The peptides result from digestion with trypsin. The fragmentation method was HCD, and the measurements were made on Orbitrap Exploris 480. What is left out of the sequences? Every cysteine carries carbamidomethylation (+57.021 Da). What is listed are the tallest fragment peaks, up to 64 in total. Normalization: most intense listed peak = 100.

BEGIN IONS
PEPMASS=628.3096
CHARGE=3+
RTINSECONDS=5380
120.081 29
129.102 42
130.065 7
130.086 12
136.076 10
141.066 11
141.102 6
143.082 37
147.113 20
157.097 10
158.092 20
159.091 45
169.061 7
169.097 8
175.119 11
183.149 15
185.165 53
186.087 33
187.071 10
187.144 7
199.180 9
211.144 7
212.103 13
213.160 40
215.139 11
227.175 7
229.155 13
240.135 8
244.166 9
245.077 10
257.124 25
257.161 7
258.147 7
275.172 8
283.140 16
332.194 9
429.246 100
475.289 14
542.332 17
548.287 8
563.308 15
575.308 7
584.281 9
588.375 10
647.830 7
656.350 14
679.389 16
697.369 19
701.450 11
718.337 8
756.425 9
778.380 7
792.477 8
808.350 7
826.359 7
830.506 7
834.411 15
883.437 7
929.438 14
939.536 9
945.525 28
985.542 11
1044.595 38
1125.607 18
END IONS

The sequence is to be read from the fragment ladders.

The precursor at m/z 628.3096, charge 3+, has a neutral mass of 1881.907 Da.

y series, reading in from the C-terminus, initial value water plus a proton (19.018):
y1 147.113: +128.095 = K
y2 275.172: +128.059 = Q
y3 332.194: +57.022 = G
y4 429.246: +97.052 = P
y5 542.332: +113.086 = L/I
y6 679.389: +137.057 = H
y7 792.477: +113.088 = L/I
y8 939.536: +147.059 = F
y? 1125.607: +186.071 = possibly W, or A + D, or E + G
Difference between MH+ and the last y ion: 757.31 = a gap that this step does not resolve

The b ions, taken from the N-terminus, build up from a proton (1.007):
b2 143.082: +142.075 = maybe A + A
b3 257.124: +114.042 = N

Across the two ladders, b 257.124 to the complement of y 1125.607: 501.19 = a gap that this step does not resolve

These steps get as far as <142.075>N<501.19><186.071>FLHLPGQK, leaving the gaps open. Each L may be isoleucine.

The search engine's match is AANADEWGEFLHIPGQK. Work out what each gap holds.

The gap of 142.075 is AA, calculated 142.074.
The gap of 501.19 is ADEW, calculated 501.186.
The gap of 186.071 is GE, calculated 186.064.
The whole peptide comes to 1881.901 Da, against 1881.907 measured.

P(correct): 99%
Matched peaks: 120.081 [imm(F)] | 129.102 [y1-H2O] | 130.086 [y1-NH3] | 143.082 [b2] | 147.113 [y1] | 159.091 [imm(W)] | 257.124 [b3] | 257.161 [y2-H2O] | 258.147 [y2-NH3] | 275.172 [y2] | 283.140 [internal PGQ] | 332.194 [y3] | 429.246 [y4] | 542.332 [y5] | 563.308 [y10 2+] | 647.830 [y11-NH3 2+] | 656.350 [y11 2+] | 679.389 [y6] | 778.380 [y13 2+] | 792.477 [y7] | 939.536 [y8] | 1125.607 [y10]
Apparently also in the isolation window: VLVDELISLQK, charge 2, m/z 628.88; its peaks: 213.160 [b2] | 475.289 [y4] | 588.375 [y5] | 945.525 [y8] | 1044.595 [y9]